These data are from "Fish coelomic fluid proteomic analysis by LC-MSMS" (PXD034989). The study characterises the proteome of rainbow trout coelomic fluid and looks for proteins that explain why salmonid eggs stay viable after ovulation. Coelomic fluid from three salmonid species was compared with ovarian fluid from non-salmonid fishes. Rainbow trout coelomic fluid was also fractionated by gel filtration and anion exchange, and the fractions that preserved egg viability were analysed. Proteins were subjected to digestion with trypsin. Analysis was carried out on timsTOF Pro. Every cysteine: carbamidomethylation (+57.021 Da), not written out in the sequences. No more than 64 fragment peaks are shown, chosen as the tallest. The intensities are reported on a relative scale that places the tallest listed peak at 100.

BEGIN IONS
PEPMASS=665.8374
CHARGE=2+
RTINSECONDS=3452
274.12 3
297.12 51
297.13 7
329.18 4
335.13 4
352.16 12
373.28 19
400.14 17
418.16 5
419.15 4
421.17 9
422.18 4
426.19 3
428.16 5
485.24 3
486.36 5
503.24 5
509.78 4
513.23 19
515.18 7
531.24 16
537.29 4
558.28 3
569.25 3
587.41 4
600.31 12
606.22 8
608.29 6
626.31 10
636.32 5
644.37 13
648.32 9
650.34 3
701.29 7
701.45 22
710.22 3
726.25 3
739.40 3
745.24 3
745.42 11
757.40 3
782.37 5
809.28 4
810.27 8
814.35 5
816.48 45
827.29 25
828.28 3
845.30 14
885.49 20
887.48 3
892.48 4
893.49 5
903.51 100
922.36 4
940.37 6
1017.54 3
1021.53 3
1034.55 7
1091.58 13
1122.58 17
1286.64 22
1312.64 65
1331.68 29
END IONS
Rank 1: [Gln->pyro-Glu]-QQGMSDNTIIIK 99%
PTMs: cyclisation to pyroglutamate on the N-terminus | Formula: C56H95N15O20S | Calculated mass: 1329.6599 Da | Intensity explained: 48% | Bonds covered: 8 of 11 | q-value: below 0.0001 | Neutral mass: 1329.660 Da | Order taken from the database: Q1-Q2, I10-K12
Peak annotations:
297.12  b3
373.28  y3
418.16  internal SDNT
428.16  b4
486.36  y4
515.18  b5
537.29  y10-H2O++
587.41  y5
701.45  y6
726.25  b7-H2O
816.48  y7
827.29  b8-H2O
828.28  b8-NH3
845.30  b8
885.49  y8-H2O
903.51  y8
940.37  b9-H2O
1017.54  y9-NH3
1034.55  y9
1091.58  y10